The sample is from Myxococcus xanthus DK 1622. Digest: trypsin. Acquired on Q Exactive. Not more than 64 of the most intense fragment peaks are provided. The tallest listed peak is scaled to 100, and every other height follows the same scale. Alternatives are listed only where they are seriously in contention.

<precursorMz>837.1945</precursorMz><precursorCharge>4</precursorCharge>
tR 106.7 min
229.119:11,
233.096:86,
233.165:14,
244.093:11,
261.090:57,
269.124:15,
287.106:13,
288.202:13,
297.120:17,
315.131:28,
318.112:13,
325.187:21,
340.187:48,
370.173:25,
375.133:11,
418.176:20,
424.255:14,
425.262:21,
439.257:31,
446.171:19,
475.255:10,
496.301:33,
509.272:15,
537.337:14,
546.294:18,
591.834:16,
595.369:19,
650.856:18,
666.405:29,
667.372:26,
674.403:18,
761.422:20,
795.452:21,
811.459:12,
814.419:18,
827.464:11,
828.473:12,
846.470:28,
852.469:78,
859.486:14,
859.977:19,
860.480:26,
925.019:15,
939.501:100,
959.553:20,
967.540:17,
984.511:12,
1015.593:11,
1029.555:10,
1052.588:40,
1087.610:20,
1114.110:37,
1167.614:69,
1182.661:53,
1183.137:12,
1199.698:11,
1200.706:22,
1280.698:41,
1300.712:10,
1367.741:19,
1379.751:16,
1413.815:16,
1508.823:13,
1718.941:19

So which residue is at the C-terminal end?
Arginine, written R.

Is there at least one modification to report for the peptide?
Negative.

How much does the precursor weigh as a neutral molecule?
The expression (m/z − 1.00728) × 4 evaluates to 3344.749 Da.

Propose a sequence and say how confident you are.
  MEGGAPVQVIHPPSQVPIEVLDLSGEAVAHLR | 99%

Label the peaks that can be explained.
int(EV) (229.119) | a(2) (233.096) | int(EGG) (244.093) | b(2) (261.090) | y(2) (288.202) | int(EGGA) (315.131) | b(3) (318.112) | int(PVQ) (325.187) | int(PIE) (340.187) | b(4) (375.133) | a(5) (418.176) | int(PVQV) (424.255) | y(3) (425.262) | int(VPIE) (439.257) | b(5) (446.171) | y(4) (496.301) | int(PPSQV) (509.272) | int(PVQVI) (537.337) | y(5) (595.369) | y(6) (666.405) | int(PIEVLD) (667.372) | int(PVQVIH) (674.403) | y(7) (795.452) | y(15)^2+ (811.459) | b(16)^2+ (814.419) | y(8) (852.469) | y(24)^3+ (859.486) | y(16)^2+ (859.977) | y(16)^2+ M+1 (860.480) | y(9) (939.501) | y(27)^3+ (967.540) | y(10) (1052.588) | y(21)^2+ (1114.110) | y(11) (1167.614) | y(12) (1280.698) | y(14) (1508.823) | y(16) (1718.941)
Apparently also in the isolation window: FIGGVLQLGAELSLTR, 2+, precursor 837.48. Ions: y(8) (846.470) | y(9) (959.553) | y(10) (1087.610) | y(14) (1413.815)